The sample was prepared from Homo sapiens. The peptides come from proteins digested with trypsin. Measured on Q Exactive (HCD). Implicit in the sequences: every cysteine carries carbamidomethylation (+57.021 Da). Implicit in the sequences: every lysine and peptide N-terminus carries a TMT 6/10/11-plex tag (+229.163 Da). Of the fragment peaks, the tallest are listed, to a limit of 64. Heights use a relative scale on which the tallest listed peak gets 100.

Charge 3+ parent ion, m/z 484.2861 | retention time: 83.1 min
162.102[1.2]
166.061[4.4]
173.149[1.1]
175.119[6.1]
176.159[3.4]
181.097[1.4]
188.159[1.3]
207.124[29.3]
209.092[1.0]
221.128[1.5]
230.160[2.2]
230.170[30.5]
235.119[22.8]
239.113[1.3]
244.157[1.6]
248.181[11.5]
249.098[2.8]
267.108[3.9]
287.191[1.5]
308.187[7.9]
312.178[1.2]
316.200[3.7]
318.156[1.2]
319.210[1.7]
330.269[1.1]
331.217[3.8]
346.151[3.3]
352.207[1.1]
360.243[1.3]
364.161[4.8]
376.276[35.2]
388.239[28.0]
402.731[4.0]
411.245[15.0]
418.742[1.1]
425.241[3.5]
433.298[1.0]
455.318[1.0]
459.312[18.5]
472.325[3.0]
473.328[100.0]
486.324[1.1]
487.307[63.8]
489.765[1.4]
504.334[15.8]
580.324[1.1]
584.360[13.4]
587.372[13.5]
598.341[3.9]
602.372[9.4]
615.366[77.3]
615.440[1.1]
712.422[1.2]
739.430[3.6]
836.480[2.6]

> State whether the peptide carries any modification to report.
No.

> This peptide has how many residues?
9 residues in total.

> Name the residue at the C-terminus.
K = lysine.

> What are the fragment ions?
[(376.276, "y1+ +K"), (473.328, "y2+ +P"), (602.372, "y3+ +E"), (739.430, "y4+ +H"), (836.480, "y5+ +P"), (418.742, "y5++"), (331.217, "b1+ +T"), (388.239, "b2+ +G"), (487.307, "b3+ +V"), (615.366, "b4+ +Q"), (712.422, "b5+ +P"), (425.241, "b6++ +H"), (489.765, "b7++ +E"), (455.318, "y2-H2O+"), (584.360, "y3-H2O+"), (598.341, "b4-NH3+"), (360.243, "a2+"), (459.312, "a3+"), (587.372, "a4+"), (207.124, "int PH-CO"), (235.119, "int PH"), (239.113, "int HE-CO"), (249.098, "int HE-H2O"), (267.108, "int HE"), (346.151, "int PHE-H2O"), (364.161, "int PHE"), (230.170, "whole tag")]

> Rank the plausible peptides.
TGVQPHEPK - 0.99